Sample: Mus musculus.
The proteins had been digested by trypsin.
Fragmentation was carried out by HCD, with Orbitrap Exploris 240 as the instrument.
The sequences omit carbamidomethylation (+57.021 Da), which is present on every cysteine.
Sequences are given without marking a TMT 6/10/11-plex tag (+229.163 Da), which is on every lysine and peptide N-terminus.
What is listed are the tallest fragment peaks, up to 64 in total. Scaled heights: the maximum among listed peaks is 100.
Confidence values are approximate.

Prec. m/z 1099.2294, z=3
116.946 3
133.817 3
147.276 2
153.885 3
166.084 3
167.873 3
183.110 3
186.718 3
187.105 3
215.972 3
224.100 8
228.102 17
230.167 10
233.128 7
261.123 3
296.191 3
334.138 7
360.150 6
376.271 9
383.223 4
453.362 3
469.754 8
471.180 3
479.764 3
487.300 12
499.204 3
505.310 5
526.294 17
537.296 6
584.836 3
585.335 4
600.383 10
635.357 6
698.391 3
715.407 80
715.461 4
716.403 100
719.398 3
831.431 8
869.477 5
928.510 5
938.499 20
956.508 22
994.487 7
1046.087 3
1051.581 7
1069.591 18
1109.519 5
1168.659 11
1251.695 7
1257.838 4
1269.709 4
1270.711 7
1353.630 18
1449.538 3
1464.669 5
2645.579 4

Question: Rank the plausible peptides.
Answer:
- SGIIDPGSIVTVSVM[+15.9949]LQPFDYDPNEK, 0.99

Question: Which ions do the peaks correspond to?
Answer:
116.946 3 n/a
133.817 3 n/a
147.276 2 n/a
153.885 3 n/a
166.084 3 n/a
167.873 3 n/a
183.110 3 n/a
186.718 3 n/a
187.105 3 internal VS
215.972 3 n/a
224.100 8 n/a
228.102 17 n/a
230.167 10 cleaved tag
233.128 7 internal M[+15.9949]L-CO
261.123 3 internal M[+15.9949]L
296.191 3 n/a
334.138 7 internal SVM[+15.9949]
360.150 6 internal PFD
376.271 9 y1
383.223 4 n/a
453.362 3 n/a
469.754 8 n/a
471.180 3 n/a
479.764 3 n/a
487.300 12 b3
499.204 3 n/a
505.310 5 y2
526.294 17 n/a
537.296 6 n/a
584.836 3 n/a
585.335 4 n/a
600.383 10 b4
635.357 6 n/a
698.391 3 y4-H2O
715.407 80 b5
715.461 4 n/a
716.403 100 y4
719.398 3 n/a
831.431 8 y5
869.477 5 b7
928.510 5 a8
938.499 20 b8-H2O
956.508 22 b8
994.487 7 y6
1046.087 3 n/a
1051.581 7 b9-H2O
1069.591 18 b9
1109.519 5 y7
1168.659 11 b10
1251.695 7 b11-H2O
1257.838 4 n/a
1269.709 4 b11
1270.711 7 n/a
1353.630 18 y9
1449.538 3 n/a
1464.669 5 y10-NH3
2645.579 4 n/a